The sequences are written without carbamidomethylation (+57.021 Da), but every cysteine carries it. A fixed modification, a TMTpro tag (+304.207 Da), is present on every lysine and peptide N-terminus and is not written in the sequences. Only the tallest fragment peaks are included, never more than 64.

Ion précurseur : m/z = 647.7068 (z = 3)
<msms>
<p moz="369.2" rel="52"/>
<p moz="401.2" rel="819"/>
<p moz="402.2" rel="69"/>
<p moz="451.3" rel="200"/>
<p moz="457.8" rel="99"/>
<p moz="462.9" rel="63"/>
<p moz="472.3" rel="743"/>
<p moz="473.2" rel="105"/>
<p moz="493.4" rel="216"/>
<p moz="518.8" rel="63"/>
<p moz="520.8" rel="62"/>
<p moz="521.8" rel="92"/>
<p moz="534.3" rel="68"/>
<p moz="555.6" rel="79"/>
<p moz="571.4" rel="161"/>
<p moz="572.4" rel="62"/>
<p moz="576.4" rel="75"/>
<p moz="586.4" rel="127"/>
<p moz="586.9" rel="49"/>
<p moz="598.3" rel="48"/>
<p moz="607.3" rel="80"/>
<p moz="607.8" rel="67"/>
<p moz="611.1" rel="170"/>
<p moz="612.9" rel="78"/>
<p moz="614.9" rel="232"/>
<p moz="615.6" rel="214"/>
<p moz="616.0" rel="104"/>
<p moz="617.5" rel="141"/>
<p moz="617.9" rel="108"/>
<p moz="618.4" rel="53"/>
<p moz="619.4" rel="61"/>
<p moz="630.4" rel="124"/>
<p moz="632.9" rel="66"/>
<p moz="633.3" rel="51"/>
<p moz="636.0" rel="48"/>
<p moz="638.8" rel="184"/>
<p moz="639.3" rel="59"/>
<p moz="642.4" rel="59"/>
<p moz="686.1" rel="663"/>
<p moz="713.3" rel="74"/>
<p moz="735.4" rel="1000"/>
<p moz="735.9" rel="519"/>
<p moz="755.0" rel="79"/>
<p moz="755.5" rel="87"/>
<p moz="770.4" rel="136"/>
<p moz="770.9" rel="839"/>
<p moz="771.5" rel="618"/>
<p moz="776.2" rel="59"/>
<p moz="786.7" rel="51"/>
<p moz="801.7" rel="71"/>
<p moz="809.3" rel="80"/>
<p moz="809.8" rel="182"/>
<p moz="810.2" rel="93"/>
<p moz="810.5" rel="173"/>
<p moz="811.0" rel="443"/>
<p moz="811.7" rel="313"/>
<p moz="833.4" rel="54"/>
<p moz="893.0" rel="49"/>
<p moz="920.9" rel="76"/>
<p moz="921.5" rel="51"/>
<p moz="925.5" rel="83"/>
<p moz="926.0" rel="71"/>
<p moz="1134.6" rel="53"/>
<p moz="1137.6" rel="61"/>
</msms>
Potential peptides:
* AGAVVVIAGEGAAVAPER | probable, 90%
PTMs: only the fixed ones | Formula: C79[13C]7H146N22[15N]2O26 | Theoretical neutral mass: 1940.1016 Da | Share of listed intensity explained: 51% | Bond coverage: 10 of 17 | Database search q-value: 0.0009 | Protein match: 5-amino-6-(5-phosphoribosylamino)uracil reductase (KY5_6256, A0A291QIG6) | Organism: Streptomyces formicae | Order not shown by the fragments: A1-G2, A3-V6, I7-A8, P16-R18
Labelled peaks: 401.2 (y3 +PER) | 472.3 (y4 +A) | 571.4 (y5 +V) | 642.4 (y6 +A) | 713.3 (y7 +A) | 770.4 (y8 +G) | 755.0 (y16^2) | 801.7 (b6) | 493.4 (b8^2 +IA) | 521.8 (b9^2 +G) | 586.4 (b10^2 +E) | 614.9 (b11^2 +G) | 686.1 (b13^2 +AA) | 735.4 (b14^2 +V) | 770.9 (b15^2 +A) | 810.5 (b16-H2O^2) | 402.2 (y3 iso1) | 473.2 (y4 iso1) | 572.4 (y5 iso1)

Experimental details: The biological source of the sample is Streptomyces formicae. Experimental condition: material: whole-cell biomass; medium: SFM agar; time: 5 days growth. The protein sample was treated with trypsin for digestion. Fragmentation: CID; instrument: Orbitrap Eclipse. Fragment m/z values are accurate only to about 0.5.